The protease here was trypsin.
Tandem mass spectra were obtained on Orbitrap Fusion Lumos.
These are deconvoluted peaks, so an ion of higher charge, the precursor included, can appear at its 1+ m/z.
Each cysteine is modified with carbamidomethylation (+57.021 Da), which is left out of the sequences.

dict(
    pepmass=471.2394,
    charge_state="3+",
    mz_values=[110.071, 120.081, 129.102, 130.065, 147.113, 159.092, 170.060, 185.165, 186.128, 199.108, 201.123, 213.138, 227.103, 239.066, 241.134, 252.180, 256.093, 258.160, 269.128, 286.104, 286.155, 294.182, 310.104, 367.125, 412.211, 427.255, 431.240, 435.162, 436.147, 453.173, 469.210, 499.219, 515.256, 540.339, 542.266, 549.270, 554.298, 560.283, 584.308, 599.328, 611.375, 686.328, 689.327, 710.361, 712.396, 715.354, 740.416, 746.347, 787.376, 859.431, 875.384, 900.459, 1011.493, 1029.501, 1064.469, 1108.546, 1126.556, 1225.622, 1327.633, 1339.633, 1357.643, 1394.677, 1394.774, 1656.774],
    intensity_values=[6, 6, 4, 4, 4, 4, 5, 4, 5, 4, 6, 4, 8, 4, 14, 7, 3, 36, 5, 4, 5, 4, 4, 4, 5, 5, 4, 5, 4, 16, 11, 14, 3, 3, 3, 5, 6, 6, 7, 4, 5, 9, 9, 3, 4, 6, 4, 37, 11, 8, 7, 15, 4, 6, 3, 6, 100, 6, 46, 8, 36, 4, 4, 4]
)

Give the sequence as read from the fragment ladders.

Given a precursor m/z of 471.2394 and a charge of 3+, the neutral mass equals 1410.696 Da.

y ions: C-terminus first, starting mass water plus a proton (19.018):
y? 252.180: +233.162 = an unassigned stretch
y? 412.211: +160.031 = C(+57.02)
y? 549.270: +137.059 = H
y? 686.328: +137.058 = H
y? 787.376: +101.048 = T
y? 900.459: +113.083 = L/I
y? 1029.501: +129.042 = E
y? 1126.556: +97.055 = P
y? 1225.622: +99.066 = V
Spacing between the final y ion and MH+: 186.08 = W

Together the steps give WVPELTHHC[233.162], with each open stretch written as its mass. Leu and Ile weigh the same, so both are written L.

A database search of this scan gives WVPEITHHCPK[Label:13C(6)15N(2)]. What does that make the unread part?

233.162 = PK[Label:13C(6)15N(2)] (calculated 233.162)
Calculated mass 1410.696 Da; observed 1410.696 Da.

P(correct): 99%
Annotation:
ion	m/z
y9	1126.556
a2	258.160
y7	900.459
y6	787.376
y5	686.328
y2	252.180
int PEITHH	715.354
immonium H	110.071
y8	1029.501
y9-H2O	1108.546
y10	1225.622
b2	286.155
y3	412.211
y4	549.270
immonium W	159.092
y8-H2O	1011.493
y8++	515.256